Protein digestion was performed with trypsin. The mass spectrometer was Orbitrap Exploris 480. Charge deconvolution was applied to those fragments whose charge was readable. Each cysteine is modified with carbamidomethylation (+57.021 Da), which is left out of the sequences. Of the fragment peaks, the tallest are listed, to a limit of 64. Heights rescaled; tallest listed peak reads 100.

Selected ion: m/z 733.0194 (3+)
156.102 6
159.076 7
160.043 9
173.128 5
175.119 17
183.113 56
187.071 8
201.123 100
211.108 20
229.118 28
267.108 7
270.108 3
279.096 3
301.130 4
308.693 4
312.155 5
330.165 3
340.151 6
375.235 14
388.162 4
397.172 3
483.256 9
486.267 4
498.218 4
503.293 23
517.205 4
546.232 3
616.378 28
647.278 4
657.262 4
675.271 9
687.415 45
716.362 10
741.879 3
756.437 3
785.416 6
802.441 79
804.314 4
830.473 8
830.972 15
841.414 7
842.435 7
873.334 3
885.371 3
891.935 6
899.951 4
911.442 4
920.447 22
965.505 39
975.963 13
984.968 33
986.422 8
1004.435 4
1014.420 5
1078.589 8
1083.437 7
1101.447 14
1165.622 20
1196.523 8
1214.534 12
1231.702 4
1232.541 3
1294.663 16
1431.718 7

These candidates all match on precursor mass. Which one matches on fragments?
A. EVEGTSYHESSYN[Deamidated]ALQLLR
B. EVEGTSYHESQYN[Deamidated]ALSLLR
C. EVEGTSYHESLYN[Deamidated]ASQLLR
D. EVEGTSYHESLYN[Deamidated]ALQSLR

Answer: D

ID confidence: very high
Fragment ions: 175.12 is y1 +R; 375.24 is y3 +SL; 503.29 is y4 +Q; 616.38 is y5 +L; 308.69 is y5^2; 687.42 is y6 +A; 802.44 is y7 +N[Deamidated]; 965.51 is y8 +Y; 483.26 is y8^2; 1078.59 is y9 +L; 1165.62 is y10 +S; 1294.66 is y11 +E; 1431.72 is y12 +H; 716.36 is y12^2; 841.41 is y14^2 +SY; 891.94 is y15^2 +T; 920.45 is y16^2 +G; 984.97 is y17^2 +E; 229.12 is b2 +EV; 1232.54 is b11; 486.27 is y4-17; 785.42 is y7-17; 911.44 is y16-18^2; 975.96 is y17-18^2; 211.11 is b2-18; 340.15 is b3-18; 397.17 is b4-18; 498.22 is b5-18; 885.37 is b8-18; 1014.42 is b9-18; 1101.45 is b10-18; 1214.53 is b11-18; 201.12 is a2; 330.17 is a3; 159.08 is internal GT; 187.07 is internal EG; 267.11 is internal HE; 279.10 is internal YN[Deamidated]; 301.13 is internal YH; 388.16 is internal SYH; 517.21 is internal SYHE